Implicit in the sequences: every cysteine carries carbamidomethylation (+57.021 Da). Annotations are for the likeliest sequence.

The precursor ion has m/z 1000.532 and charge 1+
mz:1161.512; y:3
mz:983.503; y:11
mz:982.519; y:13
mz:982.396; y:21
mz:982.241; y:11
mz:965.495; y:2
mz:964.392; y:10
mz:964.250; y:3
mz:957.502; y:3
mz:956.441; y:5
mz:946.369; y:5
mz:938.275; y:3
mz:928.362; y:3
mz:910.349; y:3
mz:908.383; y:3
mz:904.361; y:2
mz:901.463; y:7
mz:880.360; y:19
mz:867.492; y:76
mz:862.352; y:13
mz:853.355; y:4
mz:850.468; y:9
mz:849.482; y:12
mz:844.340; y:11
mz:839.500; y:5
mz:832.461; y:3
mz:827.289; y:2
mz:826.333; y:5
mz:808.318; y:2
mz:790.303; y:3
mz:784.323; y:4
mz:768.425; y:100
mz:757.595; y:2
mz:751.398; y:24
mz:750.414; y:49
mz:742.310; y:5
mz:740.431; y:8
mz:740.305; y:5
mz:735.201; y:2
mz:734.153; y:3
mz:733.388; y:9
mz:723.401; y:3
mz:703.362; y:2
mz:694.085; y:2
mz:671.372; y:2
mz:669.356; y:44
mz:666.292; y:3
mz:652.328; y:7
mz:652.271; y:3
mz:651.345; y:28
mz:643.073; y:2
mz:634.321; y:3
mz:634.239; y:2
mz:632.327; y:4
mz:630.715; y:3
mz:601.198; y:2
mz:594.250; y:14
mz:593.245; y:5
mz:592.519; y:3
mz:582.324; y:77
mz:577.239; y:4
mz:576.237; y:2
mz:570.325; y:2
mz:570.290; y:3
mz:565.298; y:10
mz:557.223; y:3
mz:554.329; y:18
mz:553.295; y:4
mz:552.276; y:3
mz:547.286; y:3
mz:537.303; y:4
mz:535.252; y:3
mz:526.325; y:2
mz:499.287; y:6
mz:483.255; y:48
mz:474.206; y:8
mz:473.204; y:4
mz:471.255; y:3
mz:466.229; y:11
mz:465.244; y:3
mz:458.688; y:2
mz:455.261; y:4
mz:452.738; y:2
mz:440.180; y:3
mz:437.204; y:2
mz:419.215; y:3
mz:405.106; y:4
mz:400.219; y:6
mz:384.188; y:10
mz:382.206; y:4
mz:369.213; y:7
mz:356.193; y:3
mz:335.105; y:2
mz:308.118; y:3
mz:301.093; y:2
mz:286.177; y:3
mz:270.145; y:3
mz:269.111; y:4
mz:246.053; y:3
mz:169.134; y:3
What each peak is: 419.215 [y4] | 632.327 [y6] | 703.362 [y7] | 901.463 [y9] | 369.213 [b4] | 483.255 [b5] | 582.324 [b6] | 669.356 [b7] | 768.425 [b8] | 867.492 [b9] | 465.244 [b5-18] | 466.229 [b5-17] | 565.298 [b6-17] | 651.345 [b7-18] | 652.328 [b7-17] | 750.414 [b8-18] | 751.398 [b8-17] | 849.482 [b9-18] | 850.468 [b9-17] | 169.134 [a2] | 455.261 [a5] | 554.329 [a6] | 740.431 [a8] | 839.500 [a9] | 982.519 [parent-18] | 983.503 [parent-17] | 270.145 [internal PTA] | 286.177 [internal VSV] | 384.188 [internal PTAN] | 400.219 [internal NVSV] | 570.290 [internal PTANVS]
Top candidate: VPTANVSVVD
Match confidence: near certain
Could also be: none found
Modifications: none
Cleavages seen: 8 of 9
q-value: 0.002
Protein: Glyceraldehyde-3-phosphate dehydrogenase (GAPDH, P04406)
Precursor neutral mass: 999.525 Da

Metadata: Source organism: Homo sapiens. The peptides went into the measurement without being digested by a protease. Fragmentation = HCD.